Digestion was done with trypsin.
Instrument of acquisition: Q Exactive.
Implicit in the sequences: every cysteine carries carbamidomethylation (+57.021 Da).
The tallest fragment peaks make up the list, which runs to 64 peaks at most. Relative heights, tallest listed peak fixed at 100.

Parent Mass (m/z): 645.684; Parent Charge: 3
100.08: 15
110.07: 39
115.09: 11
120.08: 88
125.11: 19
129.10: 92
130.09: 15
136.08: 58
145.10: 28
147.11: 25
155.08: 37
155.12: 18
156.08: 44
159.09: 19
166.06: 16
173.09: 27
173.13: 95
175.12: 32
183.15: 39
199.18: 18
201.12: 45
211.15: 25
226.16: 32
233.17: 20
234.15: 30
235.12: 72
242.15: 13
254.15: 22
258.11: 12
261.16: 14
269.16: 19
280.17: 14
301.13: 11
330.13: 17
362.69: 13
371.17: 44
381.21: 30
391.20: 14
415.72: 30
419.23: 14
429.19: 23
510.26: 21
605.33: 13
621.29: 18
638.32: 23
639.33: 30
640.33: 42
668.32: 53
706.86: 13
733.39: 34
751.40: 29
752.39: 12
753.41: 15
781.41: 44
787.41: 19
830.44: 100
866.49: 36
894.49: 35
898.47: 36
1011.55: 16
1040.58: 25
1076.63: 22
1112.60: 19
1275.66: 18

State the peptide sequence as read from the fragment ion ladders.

Precursor m/z = 645.684, charge = 3+, neutral mass = 1934.030 Da.

y series, C-terminal end first, starting from the mass of water plus a proton (19.018):
y1 147.11: +128.09 = K
y2 234.15: +87.04 = S
y3 381.21: +147.06 = F
y4 510.26: +129.05 = E
y5 638.32: +128.06 = Q
y6 751.40: +113.08 = L/I
y7 898.47: +147.07 = F
y8 1011.55: +113.08 = L/I
y9 1112.60: +101.05 = T
y10 1275.66: +163.06 = Y
Step from the final y ion to the whole peptide (MH+): 659.38 = a gap that this step does not resolve

Combined: (659.38 Da)YTLFLQEFSK. These steps give only the mass of each gap. Mass does not tell L from I, so L stands for either.

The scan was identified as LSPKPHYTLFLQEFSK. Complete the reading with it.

LSPKPH weighs 659.375, for the gap of 659.38.
The peptide's calculated mass is 1934.030 Da.

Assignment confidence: very high, 99%
Peak annotations: 147.11 [y1 +K]; 234.15 [y2 +S]; 381.21 [y3 +F]; 510.26 [y4 +E]; 638.32 [y5 +Q]; 751.40 [y6 +L]; 898.47 [y7 +F]; 1011.55 [y8 +L]; 1112.60 [y9 +T]; 1275.66 [y10 +Y]; 706.86 [y11²⁺ +H]; 201.12 [b2 +LS]; 129.10 [y1-H2O]; 130.09 [y1-NH3]; 621.29 [y5-NH3]; 733.39 [y6-H2O]; 280.17 [b3-H2O]; 173.13 [a2]; 110.07 [imm(H)]; 120.08 [imm(F)]; 136.08 [imm(Y)]